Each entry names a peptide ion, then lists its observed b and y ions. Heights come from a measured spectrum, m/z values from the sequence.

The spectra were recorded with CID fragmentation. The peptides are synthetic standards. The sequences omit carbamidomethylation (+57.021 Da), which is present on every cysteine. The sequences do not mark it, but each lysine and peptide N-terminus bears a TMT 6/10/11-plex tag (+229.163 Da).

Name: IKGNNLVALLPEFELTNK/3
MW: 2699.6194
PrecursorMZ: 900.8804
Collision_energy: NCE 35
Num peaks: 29
376.276 2 y1
490.319 5 y2
493.313 2 b5++
549.855 7 b6++
591.366 8 y3
599.390 14 b7++
603.832 13 y8++
634.908 35 b8++
660.374 3 y9++
691.450 87 b9++
704.450 5 y4
747.992 100 b10++
833.493 4 y5
861.040 3 b12++
934.574 3 b13++
980.561 3 y6
999.095 6 b14++
1055.637 5 b15++
1106.161 4 b16++
1109.604 1 y7
1163.183 2 b17++
1197.772 1 b7
1206.657 64 y8
1268.809 1 b8
1319.741 5 y9
1381.893 3 b9
1432.825 2 y10
1494.977 10 b10
1503.862 2 y11

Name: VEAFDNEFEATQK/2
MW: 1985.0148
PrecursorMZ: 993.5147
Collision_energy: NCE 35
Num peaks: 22
329.239 10 b1
376.276 17 y1
458.281 29 b2
504.334 12 y2
529.318 19 b3
605.382 17 y3
676.387 50 b4
791.414 100 b5
805.462 14 y5
905.457 12 b6
952.530 36 y6
1034.499 26 b7
1081.573 10 y7
1181.568 14 b8
1195.616 83 y8
1310.610 50 b9
1381.647 14 b10
1457.711 19 y10
1482.695 10 b11
1528.748 24 y11
1610.754 10 b12
1657.791 21 y12

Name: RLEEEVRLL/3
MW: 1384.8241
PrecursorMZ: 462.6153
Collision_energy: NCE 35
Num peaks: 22
132.102 2 y1
193.639 9 b1++
245.186 7 y2
250.181 4 b2++
314.703 33 b3++
315.203 8 y5++
379.224 36 b4++
379.724 12 y6++
386.271 4 b1
401.287 16 y3
444.245 100 y7++
493.279 23 b6++
499.355 2 b2
500.355 65 y4
571.330 4 b7++
627.872 3 b8++
628.398 7 b3
629.398 43 y5
758.441 28 y6
886.483 2 b5
887.483 3 y7
1000.567 1 y8

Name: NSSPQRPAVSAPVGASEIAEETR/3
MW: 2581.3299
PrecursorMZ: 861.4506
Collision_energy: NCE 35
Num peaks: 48
276.167 2 y2
344.213 2 b1
359.690 2 y6++
431.245 3 b2
450.248 4 b6++
503.246 1 y9++
518.277 4 b3
531.757 1 y10++
534.252 2 y4
583.828 2 b9++
605.289 2 y5
615.330 3 b4
627.344 6 b10++
629.817 9 y12++
662.862 8 b11++
665.336 3 y13++
708.852 3 y14++
711.389 3 b12++
718.373 4 y6
743.389 4 b5
758.386 4 y15++
760.923 7 b13++
789.433 10 b14++
793.905 6 y16++
824.952 100 b15++
842.431 24 y17++
847.416 14 y7
932.989 6 b17++
934.448 4 y8
984.511 2 y19++
989.531 5 b18++
1005.485 3 y9
1025.050 3 b19++
1033.037 8 y20++
1062.506 8 y10
1067.579 4 b8
1076.553 4 y21++
1089.571 14 b20++
1120.069 1 y22++
1154.093 12 b21++
1161.575 2 y11
1204.616 6 b22++
1258.627 9 y12
1324.717 3 b11
1329.664 2 y13
1416.697 1 y14
1421.770 1 b12
1683.855 3 y17

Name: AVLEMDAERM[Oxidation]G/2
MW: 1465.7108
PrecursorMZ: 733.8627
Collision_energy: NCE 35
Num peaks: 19
301.207 14 b1
379.176 7 y3
400.276 17 b2
508.218 1 y4
513.360 12 b3
579.255 45 y5
622.829 42 b9++
642.402 33 b4
694.282 3 y6
696.347 10 b10++
773.443 8 b5
825.323 13 y7
888.470 100 b6
954.366 6 y8
959.507 9 b7
1067.450 10 y9
1088.550 21 b8
1166.518 7 y10
1244.651 4 b9

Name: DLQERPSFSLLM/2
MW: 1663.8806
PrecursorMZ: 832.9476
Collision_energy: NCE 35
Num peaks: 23
263.142 1 y2
345.197 22 b1
458.281 4 b2
475.760 1 y8++
528.288 2 b7++
586.340 8 b3
601.822 2 b8++
610.327 2 y5
645.338 26 b9++
701.880 60 b10++
715.382 14 b4
758.422 100 b11++
794.412 4 y7
871.484 8 b5
950.513 12 y8
1055.568 1 b7
1079.555 4 y9
1202.637 2 b8
1207.614 6 y10
1289.669 3 b9
1320.698 33 y11
1402.753 6 b10
1515.837 1 b11

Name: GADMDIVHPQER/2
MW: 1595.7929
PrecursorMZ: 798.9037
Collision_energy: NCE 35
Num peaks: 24
287.192 3 b1
358.229 7 b2
473.256 71 b3
529.273 47 y4
534.771 4 b8++
583.297 1 b9++
604.296 7 b4
620.293 1 y10++
647.327 6 b10++
655.812 2 y11++
666.332 34 y5
711.848 13 b11++
719.323 100 b5
765.400 21 y6
832.407 27 b6
878.484 94 y7
931.476 49 b7
993.511 7 y8
1068.535 43 b8
1124.552 73 y9
1239.579 5 y10
1293.646 2 b10
1310.616 4 y11
1422.688 10 b11

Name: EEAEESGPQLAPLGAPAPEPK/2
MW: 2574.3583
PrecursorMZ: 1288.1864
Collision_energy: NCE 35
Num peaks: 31
376.276 1 y1
473.328 39 y2
488.255 3 b2
559.292 3 b3
688.335 10 b4
699.424 39 y4
770.461 3 y5
817.378 17 b5
867.514 56 y6
904.410 13 b6
938.551 9 y7
961.431 15 b7
995.572 18 y8
1058.484 1 b8
1108.656 4 y9
1186.542 23 b9
1205.709 88 y10
1276.746 7 y11
1299.627 29 b10
1370.664 100 b11
1389.830 6 y12
1467.716 1 b12
1580.801 13 b13
1614.942 9 y14
1637.822 9 b14
1671.963 7 y15
1708.859 42 b15
1758.995 7 y16
1805.912 1 b16
1876.949 16 b17
1888.038 2 y17

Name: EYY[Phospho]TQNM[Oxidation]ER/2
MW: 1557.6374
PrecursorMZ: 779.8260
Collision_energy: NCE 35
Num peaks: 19
283.124 2 y4++
304.162 30 y2
347.153 7 y5++
359.213 100 b1
397.677 3 y6++
451.197 33 y3
519.192 7 y7++
522.276 57 b2
565.240 43 y4
693.298 39 y5
765.306 97 b3
794.346 22 y6
866.353 41 b4
994.412 66 b5
1037.376 27 y7
1108.455 79 b6
1200.439 100 y8
1255.490 30 b7
1384.533 68 b8

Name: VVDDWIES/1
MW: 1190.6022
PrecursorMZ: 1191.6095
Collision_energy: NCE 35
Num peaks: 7
428.307 6 b2
543.334 33 b3
658.361 92 b4
764.310 2 y6
844.440 61 b5
957.524 77 b6
1086.567 100 b7